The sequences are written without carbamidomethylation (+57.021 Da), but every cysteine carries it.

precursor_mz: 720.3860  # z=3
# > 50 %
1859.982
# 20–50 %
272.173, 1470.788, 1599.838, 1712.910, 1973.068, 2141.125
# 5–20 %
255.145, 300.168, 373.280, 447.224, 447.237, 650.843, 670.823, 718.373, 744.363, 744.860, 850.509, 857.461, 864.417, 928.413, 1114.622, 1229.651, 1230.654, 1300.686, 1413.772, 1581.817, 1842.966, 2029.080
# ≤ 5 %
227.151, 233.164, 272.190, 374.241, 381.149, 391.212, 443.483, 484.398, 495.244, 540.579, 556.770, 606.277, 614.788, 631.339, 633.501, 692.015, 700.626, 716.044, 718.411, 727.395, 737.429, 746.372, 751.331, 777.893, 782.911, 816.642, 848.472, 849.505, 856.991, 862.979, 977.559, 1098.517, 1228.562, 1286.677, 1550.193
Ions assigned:
| m/z | ion |
|---|---|
| 272.173 | a2 |
| 300.168 | b2 |
| 373.280 | y3 |
| 374.241 | internal-IFL |
| 381.149 | internal-DHQ |
| 447.224 | internal-FLEG |
| 447.237 | b3 |
| 650.843 | y11^2 |
| 718.411 | y6-H2O |
| 727.395 | y13-NH3^2 |
| 849.505 | y7 |
| 977.559 | y8 |
| 1114.622 | y9 |
| 1229.651 | y10 |
| 1230.654 | y10 isotope |
| 1300.686 | y11 |
| 1413.772 | y12 |
| 1470.788 | y13 |
| 1581.817 | y14-H2O |
| 1599.838 | y14 |
| 1712.910 | y15 |
| 1842.966 | y16-NH3 |
| 1859.982 | y16 |
| 1973.068 | y17 |
Possible peptides:
1. WIFLEGIADHQLFTDILK (prob. 99%)
Mods: none
Molecular formula: C104H155N23O27
Calculated mass: 2158.1463 Da
Bond coverage: 12 of 17
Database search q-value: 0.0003
Measured neutral mass: 2158.136 Da

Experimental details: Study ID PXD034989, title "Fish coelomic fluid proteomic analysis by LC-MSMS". Digest: trypsin. Analysis was carried out on timsTOF Pro.